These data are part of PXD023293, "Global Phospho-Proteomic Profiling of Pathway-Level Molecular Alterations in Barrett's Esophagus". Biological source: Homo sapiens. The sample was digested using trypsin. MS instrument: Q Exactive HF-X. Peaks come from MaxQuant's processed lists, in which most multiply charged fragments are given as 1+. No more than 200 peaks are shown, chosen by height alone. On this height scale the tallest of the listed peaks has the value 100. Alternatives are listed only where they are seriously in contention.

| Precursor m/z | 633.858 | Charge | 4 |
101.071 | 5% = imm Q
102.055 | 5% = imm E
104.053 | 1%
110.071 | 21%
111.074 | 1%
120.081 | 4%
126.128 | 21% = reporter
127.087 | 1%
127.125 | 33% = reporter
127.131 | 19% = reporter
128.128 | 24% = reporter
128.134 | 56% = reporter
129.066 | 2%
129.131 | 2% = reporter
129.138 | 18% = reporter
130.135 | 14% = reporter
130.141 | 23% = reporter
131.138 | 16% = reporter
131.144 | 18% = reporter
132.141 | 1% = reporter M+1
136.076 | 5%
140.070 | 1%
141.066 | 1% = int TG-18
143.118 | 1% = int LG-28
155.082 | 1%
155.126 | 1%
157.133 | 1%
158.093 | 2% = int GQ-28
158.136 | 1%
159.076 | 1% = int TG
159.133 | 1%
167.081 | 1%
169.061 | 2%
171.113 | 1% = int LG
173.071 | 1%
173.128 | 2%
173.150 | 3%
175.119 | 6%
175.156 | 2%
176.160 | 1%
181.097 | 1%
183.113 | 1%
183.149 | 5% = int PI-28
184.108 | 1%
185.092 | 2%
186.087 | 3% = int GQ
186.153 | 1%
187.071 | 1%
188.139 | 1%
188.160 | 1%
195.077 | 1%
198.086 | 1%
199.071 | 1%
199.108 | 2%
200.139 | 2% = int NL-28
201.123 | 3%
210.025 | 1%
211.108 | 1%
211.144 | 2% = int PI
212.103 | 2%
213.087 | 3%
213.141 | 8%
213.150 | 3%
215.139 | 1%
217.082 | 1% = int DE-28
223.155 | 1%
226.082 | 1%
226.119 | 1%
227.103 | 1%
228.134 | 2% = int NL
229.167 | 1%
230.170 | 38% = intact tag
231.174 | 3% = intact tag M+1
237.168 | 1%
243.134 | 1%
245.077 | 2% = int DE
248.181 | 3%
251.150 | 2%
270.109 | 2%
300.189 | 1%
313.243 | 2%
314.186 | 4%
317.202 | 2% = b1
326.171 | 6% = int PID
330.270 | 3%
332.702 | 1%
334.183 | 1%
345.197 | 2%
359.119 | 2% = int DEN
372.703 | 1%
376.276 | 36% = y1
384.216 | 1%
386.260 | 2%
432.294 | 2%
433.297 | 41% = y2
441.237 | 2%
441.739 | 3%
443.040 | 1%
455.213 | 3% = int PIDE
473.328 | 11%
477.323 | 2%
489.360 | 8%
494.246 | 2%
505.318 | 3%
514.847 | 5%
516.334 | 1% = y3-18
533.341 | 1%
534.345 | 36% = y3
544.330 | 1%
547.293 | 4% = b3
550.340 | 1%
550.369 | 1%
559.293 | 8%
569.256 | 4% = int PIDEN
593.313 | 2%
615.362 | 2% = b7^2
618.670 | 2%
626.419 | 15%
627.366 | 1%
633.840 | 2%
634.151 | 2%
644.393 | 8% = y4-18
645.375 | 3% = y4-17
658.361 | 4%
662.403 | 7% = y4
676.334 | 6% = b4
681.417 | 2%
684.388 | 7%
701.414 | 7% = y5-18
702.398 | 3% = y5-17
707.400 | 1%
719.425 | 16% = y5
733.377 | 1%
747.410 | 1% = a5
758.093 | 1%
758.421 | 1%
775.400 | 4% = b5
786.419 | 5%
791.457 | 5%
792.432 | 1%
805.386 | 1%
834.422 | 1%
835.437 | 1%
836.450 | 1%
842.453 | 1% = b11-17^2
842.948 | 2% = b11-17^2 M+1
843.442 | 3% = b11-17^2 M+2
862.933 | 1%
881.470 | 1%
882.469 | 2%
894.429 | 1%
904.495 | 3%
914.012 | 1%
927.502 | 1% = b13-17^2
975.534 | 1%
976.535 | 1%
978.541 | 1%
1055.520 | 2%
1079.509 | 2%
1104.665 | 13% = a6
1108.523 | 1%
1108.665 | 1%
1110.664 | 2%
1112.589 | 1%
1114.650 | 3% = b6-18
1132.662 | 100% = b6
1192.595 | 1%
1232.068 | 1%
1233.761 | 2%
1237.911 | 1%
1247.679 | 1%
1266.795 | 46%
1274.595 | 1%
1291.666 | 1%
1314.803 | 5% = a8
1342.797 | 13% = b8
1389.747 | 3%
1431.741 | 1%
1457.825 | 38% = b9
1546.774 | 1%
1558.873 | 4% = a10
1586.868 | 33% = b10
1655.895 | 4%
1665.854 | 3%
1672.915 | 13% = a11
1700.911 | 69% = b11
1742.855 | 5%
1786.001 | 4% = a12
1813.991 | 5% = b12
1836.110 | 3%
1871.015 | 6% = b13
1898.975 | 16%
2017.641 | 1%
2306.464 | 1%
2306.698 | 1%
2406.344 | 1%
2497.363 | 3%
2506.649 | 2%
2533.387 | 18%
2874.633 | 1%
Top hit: (tmt)-STEEVK(tmt)PIDENLGQTGK(tmt)
Confidence: almost certain, 99%
Modified residues: a TMT 6/10/11-plex tag on the N-terminus, a TMT 6/10/11-plex tag on K6 and a TMT 6/10/11-plex tag on K17; Chemical formula: C101[13C]12H189N24[15N]3O37; Bond coverage: 15 of 16; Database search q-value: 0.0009; Source protein: Acyl-CoA-binding domain-containing protein 5 (ACBD5, Q5T8D3); Position in protein: 262-278